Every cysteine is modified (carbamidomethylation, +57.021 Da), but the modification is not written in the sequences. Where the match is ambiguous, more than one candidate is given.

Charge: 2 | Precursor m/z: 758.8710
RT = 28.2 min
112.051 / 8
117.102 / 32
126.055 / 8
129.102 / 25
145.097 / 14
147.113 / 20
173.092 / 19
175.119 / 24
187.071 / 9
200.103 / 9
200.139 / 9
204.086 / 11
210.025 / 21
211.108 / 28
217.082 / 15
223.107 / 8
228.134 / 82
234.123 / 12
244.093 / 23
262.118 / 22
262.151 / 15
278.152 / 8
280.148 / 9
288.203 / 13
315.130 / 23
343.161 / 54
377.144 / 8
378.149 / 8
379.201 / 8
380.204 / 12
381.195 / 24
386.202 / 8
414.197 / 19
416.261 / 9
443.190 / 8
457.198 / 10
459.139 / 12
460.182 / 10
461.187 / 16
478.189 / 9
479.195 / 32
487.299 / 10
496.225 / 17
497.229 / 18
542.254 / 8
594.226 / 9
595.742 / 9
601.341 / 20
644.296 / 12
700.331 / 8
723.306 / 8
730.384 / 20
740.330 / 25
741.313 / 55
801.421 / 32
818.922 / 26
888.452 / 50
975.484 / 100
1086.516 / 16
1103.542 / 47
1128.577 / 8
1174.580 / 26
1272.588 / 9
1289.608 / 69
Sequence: VQDAQSSAENAQLR (prob. 0.99)
Mods: none
Molecular formula: C60H101N21O25
Error: -0.2 ppm
Species: Porites lobata
Observed mass: 1515.727 Da
Order taken from the database: V1-Q2
Fragment ions: y(1) = 175.119; internal DA = 187.071; internal AQ = 200.103; a(2) = 200.139; b(2)-NH3 = 211.108; b(2) = 228.134; internal QD = 244.093; y(2) = 288.203; internal QDA = 315.130; b(3) = 343.161; a(4) = 386.202; b(4) = 414.197; y(3) = 416.261; internal QDAQ = 443.190; y(4) = 487.299; b(5) = 542.254; y(5) = 601.341; y(13)-H2O++ = 700.331; y(6) = 730.384; y(7) = 801.421; y(8) = 888.452; y(9) = 975.484; y(10)-NH3 = 1086.516; y(10) = 1103.542; y(11) = 1174.580; y(12)-NH3 = 1272.588; y(12) = 1289.608

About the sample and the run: The sample analysed here came from Porites lobata. Coral host S9 fraction in 6 M urea, centrifuged to remove zooxanthellae; reduced, alkylated, trypsin-digested; nanoLC C18 (5-35% acetonitrile, 90 min) on Q Exactive, top-20 DDA, triplicate injections, QC every 5th injection. The sample: material: coral fragment; extract: host S9 post-mitochondrial protein fraction, tryptic digest. The proteins underwent trypsin digestion. Instrument = Q Exactive; fragmentation = HCD.